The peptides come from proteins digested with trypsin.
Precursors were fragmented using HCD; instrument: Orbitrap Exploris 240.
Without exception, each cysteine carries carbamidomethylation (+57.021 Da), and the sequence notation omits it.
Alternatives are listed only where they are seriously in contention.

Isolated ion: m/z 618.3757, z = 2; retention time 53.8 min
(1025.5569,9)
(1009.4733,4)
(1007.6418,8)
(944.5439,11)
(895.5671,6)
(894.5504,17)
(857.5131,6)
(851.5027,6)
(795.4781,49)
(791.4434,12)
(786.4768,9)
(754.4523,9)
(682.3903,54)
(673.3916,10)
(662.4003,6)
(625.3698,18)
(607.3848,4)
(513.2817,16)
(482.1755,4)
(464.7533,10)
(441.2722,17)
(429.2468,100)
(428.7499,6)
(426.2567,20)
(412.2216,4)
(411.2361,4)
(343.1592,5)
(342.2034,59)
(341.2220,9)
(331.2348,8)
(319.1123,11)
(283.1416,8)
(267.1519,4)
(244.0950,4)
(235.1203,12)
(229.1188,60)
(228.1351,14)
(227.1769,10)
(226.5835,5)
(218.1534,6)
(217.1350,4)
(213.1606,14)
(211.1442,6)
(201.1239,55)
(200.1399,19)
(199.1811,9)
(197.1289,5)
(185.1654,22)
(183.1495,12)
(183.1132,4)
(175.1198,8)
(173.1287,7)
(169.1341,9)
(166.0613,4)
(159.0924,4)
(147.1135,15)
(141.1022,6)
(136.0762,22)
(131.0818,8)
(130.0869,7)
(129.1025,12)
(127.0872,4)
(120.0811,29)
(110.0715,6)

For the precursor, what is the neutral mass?
1234.737 Da [(m/z − 1.00728) × 2].

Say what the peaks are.
129.1025 (y1-H2O), 130.0869 (y1-NH3), 147.1135 (y1), 169.1341 (int(PV-CO)), 185.1654 (int(LV-CO)), 197.1289 (int(PV)), 199.1811 (int(IL-CO)), 201.1239 (a2), 213.1606 (int(LV)), 227.1769 (int(IL)), 229.1188 (b2), 283.1416 (int(PGQ)), 342.2034 (b3), 411.2361 (y4-H2O), 412.2216 (y4-NH3), 429.2468 (y4), 441.2722 (b4), 625.3698 (y6), 682.3903 (y7), 795.4781 (y8), 894.5504 (y9), 944.5439 (b10-NH3)

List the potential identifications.
N[Deamidated]ILVIGPVPGQK
Probability correct: 98%